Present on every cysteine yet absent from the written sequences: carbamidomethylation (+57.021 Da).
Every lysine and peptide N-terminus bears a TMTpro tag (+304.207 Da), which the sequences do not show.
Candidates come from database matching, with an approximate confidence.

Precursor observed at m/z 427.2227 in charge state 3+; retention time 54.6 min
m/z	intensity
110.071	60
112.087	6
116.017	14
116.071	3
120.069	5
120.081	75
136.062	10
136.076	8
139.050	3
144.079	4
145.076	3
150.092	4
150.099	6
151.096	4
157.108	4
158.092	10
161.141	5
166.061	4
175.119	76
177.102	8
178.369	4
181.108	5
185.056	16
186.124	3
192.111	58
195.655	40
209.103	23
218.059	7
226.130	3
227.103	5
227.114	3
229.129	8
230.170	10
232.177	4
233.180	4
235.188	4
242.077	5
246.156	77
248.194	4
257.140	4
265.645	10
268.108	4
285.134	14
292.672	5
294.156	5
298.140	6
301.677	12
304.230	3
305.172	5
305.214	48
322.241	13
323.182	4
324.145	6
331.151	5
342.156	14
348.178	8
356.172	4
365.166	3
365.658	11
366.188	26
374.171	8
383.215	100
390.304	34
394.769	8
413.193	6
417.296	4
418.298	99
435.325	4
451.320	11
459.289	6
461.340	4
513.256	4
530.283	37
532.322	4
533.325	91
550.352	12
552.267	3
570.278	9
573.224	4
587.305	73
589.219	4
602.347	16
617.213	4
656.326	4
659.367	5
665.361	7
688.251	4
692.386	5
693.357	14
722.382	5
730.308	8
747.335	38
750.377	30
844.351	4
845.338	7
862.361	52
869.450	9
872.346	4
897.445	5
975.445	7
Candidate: IDCGFHAR
Match confidence: very strong, 99%
Other candidates: none close
Modified residues: only the fixed ones | Elemental formula: C49[13C]7H87N15[15N]2O15S | Precursor mass error: -0.1 ppm | Bond coverage: 7 of 7 | Taxon: Mus musculus | Termini: one end was not made by the enzyme | Residues whose order the peaks leave open: none
What each peak is: 383.215 -> y3 | 418.298 -> b1 | 533.325 -> b2 | 246.156 -> y2 | 175.119 -> y1 | 120.081 -> imm(F) | 587.305 -> y5 | 110.071 -> imm(H) | 192.111 -> y3^2 | 862.361 -> y7 | 305.214 -> whole tag | 747.335 -> y6 | 530.283 -> y4 | 390.304 -> a1 | 750.377 -> b4 | 366.188 -> y3-17 | 209.103 -> int. HA | 342.156 -> int. GFH | 693.357 -> b3 | 285.134 -> int. FH | 365.658 -> y6-17^2 | 158.092 -> y1-17 | 265.645 -> y4^2 | 570.278 -> y5-17 | 869.450 -> a5 | 730.308 -> y6-17 | 229.129 -> y2-17 | 374.171 -> y6^2 | 665.361 -> a3 | 218.059 -> int. CG | 845.338 -> y7-17 | 112.087 -> imm(R-17) | 413.193 -> int. GFHA | 181.108 -> int. HA-28 | 897.445 -> b5 | 294.156 -> y5^2 | 722.382 -> a4 | 844.351 -> y7-18 | 257.140 -> int. FH-28 | 513.256 -> y4-17 | 157.108 -> y1-18 | 356.172 -> int. FHA

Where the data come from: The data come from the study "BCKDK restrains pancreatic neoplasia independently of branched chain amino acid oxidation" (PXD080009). Derived from Mus musculus. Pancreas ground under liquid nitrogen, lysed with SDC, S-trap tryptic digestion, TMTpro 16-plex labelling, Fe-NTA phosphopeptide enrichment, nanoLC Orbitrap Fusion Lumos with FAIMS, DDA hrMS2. Conditions of this sample: material: pancreas tissue; extract: phosphopeptide enrichment (Fe-NTA). For digestion, trypsin was used. MS/MS on Orbitrap Fusion Lumos, fragmentation by HCD.